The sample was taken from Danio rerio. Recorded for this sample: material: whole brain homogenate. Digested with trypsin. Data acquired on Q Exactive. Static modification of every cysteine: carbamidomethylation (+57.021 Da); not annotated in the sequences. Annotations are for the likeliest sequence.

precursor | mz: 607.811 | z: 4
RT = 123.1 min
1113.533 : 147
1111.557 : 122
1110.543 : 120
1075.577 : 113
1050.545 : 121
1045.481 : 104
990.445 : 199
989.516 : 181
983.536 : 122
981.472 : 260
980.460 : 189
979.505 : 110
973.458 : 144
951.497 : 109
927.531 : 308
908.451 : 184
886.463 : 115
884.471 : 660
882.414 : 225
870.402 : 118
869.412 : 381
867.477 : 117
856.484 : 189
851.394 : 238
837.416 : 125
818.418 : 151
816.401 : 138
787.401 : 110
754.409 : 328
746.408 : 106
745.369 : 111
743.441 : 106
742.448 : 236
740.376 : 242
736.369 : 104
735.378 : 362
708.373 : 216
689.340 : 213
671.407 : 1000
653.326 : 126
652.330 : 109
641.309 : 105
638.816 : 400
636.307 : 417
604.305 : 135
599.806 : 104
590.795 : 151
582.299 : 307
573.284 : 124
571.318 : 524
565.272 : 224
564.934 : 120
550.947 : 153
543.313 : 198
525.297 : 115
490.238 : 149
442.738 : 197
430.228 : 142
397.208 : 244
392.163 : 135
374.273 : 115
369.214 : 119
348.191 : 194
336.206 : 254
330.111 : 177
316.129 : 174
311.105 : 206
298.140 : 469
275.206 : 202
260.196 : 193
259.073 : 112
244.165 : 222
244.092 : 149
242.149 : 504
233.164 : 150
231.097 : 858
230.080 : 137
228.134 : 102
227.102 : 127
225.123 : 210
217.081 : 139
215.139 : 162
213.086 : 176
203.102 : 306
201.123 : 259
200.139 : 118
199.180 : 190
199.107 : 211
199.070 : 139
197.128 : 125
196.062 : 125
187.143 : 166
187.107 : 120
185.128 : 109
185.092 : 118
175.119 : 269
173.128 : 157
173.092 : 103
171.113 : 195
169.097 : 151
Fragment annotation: y2+ = 275.21; y3+ = 374.27; y6+ = 671.41; y6++ = 336.21; y7+ = 742.45; y8+ = 856.48; y9+ = 927.53; b2+ = 242.15; b10+ = 1110.54; b11++ = 604.31; b2-NH3+ = 225.12; b16-H2O++ = 870.40
Putative IDs:
* LQESAPNRVDPFM[+15.9949]ANAPAEVKK, 90%
Elemental formula: C105H170N30O34S
From protein: Translationally-controlled tumor protein homolog (tpt1, Q9DGK4)
Position in protein: 102-123
Species: Danio rerio